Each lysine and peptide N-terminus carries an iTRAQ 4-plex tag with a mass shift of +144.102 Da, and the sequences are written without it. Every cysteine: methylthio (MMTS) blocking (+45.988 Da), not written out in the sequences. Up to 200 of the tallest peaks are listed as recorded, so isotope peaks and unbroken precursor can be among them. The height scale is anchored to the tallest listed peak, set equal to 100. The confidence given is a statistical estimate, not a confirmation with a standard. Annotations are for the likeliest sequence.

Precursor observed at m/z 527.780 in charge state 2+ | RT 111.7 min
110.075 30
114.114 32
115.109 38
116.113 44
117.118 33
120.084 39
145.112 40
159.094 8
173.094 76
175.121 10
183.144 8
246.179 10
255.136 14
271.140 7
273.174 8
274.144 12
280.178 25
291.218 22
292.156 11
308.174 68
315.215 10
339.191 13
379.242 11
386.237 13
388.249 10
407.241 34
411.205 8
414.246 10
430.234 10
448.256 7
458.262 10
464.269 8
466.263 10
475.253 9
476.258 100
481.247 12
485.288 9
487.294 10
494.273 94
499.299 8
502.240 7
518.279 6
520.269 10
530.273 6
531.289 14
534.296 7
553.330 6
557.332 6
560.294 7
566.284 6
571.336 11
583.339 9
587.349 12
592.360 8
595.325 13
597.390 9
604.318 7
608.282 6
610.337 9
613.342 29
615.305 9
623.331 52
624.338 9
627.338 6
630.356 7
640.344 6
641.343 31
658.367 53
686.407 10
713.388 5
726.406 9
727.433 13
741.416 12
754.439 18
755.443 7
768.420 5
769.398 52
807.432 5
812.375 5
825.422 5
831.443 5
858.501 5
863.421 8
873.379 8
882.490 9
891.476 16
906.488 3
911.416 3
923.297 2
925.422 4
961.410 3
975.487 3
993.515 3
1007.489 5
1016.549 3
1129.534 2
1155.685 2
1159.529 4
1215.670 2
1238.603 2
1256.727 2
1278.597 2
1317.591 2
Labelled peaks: 173.094 y2 +PG; 308.174 b1 +Y; 407.241 b2 +V; 494.273 b3 +S; 641.343 b4 +F; 769.398 b5 +Q; 882.490 b6 +L; 476.258 b3-H2O; 623.331 b4-H2O; 280.178 a1; 379.242 a2; 114.114 reporter ion; 115.109 reporter ion; 116.113 reporter ion; 117.118 reporter ion; 624.338 b4-H2O M+1
Match: YVSFQLPG
Match confidence: confident, 99%
Modified residues: only the fixed ones | Elemental formula: C48[13C]3H75N10[15N]O13 | Bond coverage: 6 of 7 | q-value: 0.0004 | From protein: NAD-dependent succinate-semialdehyde dehydrogenase (DN052_00685, A0A2W1K4L4) | Residues: 468-475 | Protein's organism: Acidithiobacillus ferrooxidans | Measured neutral mass: 1053.545 Da | Residues the ladder does not order: P7-G8

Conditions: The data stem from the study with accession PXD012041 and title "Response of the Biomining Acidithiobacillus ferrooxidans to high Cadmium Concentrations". The specimen is from Acidithiobacillus ferrooxidans ATCC 53993. Cells washed, sonicated; proteins precipitated, reduced (TCEP), alkylated (MMTS), trypsin-digested, iTRAQ 4-plex labelled (114 control, 115 adapted 100 mM CdSO4, 116 75 mM CdSO4 shock), pooled; nanoLC C18 250 min gradient, TripleTOF 5600 IDA. Experimental condition: strain: ATCC 53993; material: cells; itraq mix: control (114), adapted to 100 mM CdSO4 (115), 60 min shock in 75 mM CdSO4 (116). Digestion protease: trypsin. The data come from TripleTOF 5600.